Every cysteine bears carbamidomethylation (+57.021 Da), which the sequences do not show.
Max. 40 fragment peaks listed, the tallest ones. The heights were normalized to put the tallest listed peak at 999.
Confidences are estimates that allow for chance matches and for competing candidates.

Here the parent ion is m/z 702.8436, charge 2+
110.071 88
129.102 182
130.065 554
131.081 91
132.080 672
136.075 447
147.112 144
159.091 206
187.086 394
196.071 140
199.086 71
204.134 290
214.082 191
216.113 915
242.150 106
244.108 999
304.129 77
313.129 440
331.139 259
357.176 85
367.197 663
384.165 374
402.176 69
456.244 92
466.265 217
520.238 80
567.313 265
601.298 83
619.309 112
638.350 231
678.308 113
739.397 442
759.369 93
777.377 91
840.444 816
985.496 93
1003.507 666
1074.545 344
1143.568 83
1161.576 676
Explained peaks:
y(1) +K 147.11
y(2) +G 204.13
y(3) +Y 367.20
y(4) +V 466.27
y(5) +T 567.31
y(6) +A 638.35
y(7) +T 739.40
y(8) +T 840.44
y(9) +Y 1003.51
y(10) +A 1074.55
y(11) +S 1161.58
b(2) +GW 244.11
b(3) +S 331.14
b(4) +A 402.18
y(1)-H2O 129.10
y(9)-H2O 985.50
y(11)-H2O 1143.57
b(3)-H2O 313.13
b(4)-H2O 384.17
a(2) 216.11
Y immonium 136.08
W immonium 159.09
Suggested sequence: GWSAYTTATVYGK
Assignment confidence: almost certain, 99%
Modified residues: none
Chemical formula: C65H93N15O20
Error: +0.4 ppm
Matched intensity: 74%
Order not shown by the fragments: G1-W2

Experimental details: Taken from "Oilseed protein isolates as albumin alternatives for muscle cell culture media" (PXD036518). Recorded for this sample: organism: Brassica napus; material: rapeseed protein isolate; extract: alkaline extraction, acid precipitation, soluble at pH 7.2, ultrafiltration 3 kDa. Digestion protease: trypsin. Instrument and fragmentation method: Orbitrap Exploris 480, HCD.